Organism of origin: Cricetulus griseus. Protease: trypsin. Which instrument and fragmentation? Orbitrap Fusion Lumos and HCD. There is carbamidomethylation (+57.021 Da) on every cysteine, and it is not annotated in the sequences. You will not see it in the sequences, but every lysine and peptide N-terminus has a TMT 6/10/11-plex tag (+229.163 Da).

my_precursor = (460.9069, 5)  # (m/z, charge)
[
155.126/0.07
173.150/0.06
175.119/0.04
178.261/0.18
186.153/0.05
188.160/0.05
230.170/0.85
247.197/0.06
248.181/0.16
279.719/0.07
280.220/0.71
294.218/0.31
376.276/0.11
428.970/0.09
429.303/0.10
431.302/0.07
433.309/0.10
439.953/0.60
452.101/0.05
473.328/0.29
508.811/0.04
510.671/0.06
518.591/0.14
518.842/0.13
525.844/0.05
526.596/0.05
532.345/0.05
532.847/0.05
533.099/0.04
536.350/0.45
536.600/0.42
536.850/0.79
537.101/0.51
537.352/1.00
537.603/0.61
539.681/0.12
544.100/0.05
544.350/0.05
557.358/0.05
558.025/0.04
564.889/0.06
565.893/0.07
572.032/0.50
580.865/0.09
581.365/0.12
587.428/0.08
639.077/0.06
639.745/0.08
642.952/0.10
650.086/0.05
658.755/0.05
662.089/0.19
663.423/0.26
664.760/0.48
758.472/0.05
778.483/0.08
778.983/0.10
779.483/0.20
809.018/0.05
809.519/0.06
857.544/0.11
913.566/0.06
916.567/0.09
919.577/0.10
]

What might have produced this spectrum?
KPSGSTPKKPK
Probability: 99%

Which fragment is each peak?
230.170  whole tag
294.218  b1²⁺
376.276  y1
428.970  y5³⁺
429.303  y5³⁺ isotope
473.328  y2
508.811  b6²⁺
510.671  y8³⁺
539.681  y9³⁺
572.032  y10³⁺
587.428  b1
642.952  y5²⁺
809.018  y9²⁺
809.519  y9²⁺ isotope
857.544  y10²⁺

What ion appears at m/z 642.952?
The peak at m/z 642.952 is y5²⁺: the last 5 residues (PKKPK), charge 2+.

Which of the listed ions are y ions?
y1, y2, y5, y8, y9 and y10.